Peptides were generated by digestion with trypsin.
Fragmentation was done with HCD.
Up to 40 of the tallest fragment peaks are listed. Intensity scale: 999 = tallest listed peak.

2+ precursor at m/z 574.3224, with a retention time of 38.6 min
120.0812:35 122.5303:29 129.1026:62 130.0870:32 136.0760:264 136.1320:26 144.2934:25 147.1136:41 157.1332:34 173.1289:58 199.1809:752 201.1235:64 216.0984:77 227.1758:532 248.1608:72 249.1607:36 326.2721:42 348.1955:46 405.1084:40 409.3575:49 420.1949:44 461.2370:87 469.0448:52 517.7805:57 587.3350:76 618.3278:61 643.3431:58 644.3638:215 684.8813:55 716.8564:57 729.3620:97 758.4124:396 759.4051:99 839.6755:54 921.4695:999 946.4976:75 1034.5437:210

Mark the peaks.
- 129.1026: y1-H2O
- 130.0870: y1-NH3
- 136.0760: imm(Y)
- 147.1136: y1
- 199.1809: a2
- 227.1758: b2
- 248.1608: y2
- 461.2370: y8 2+
- 517.7805: y9 2+
- 587.3350: y5
- 644.3638: y6
- 758.4124: y7
- 921.4695: y8
- 1034.5437: y9

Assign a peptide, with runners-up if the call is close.
ILYNGPEITK (prob. 99%)

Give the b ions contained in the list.
b2.